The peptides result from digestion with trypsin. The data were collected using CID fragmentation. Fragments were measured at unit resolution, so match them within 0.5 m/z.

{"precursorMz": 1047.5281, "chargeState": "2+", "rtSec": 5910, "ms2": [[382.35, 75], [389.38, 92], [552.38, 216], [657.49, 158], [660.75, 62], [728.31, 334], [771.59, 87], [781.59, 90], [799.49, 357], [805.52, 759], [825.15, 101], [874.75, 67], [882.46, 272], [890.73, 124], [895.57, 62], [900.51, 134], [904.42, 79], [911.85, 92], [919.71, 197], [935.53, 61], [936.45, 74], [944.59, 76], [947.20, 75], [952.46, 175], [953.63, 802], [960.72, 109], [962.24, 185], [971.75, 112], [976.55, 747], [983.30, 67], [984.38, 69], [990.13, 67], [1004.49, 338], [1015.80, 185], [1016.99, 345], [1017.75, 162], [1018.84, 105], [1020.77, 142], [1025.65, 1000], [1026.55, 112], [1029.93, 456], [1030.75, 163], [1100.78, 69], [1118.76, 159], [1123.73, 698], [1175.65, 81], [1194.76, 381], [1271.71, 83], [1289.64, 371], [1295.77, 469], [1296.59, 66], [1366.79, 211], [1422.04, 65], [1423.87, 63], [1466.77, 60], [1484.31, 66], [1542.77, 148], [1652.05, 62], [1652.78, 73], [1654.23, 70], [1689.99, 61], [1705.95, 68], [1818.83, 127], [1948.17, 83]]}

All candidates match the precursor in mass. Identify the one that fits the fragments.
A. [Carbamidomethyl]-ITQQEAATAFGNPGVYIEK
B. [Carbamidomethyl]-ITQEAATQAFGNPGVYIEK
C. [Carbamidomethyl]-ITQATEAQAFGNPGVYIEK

The answer is A, [Carbamidomethyl]-ITQQEAATAFGNPGVYIEK. Matching b and y ions: 23 for A, 19 for B and 18 for C.

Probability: 90%
Identified fragments: 382.35 (b3-H2O), 389.38 (y3), 552.38 (y4), 657.49 (b5), 728.31 (b6), 771.59 (a7), 781.59 (b7-H2O), 799.49 (b7), 805.52 (y7), 882.46 (b8-H2O), 900.51 (b8), 911.85 (y17(2+)), 919.71 (y8), 953.63 (b9-H2O or y18-H2O(2+)), 971.75 (b9), 976.55 (y9), 1100.78 (b10-H2O), 1118.76 (b10), 1123.73 (y10), 1175.65 (b11), 1194.76 (y11), 1271.71 (b12-H2O), 1289.64 (b12), 1295.77 (y12), 1296.59 (y12 13C), 1366.79 (y13), 1542.77 (b15), 1705.95 (b16), 1818.83 (b17), 1948.17 (b18)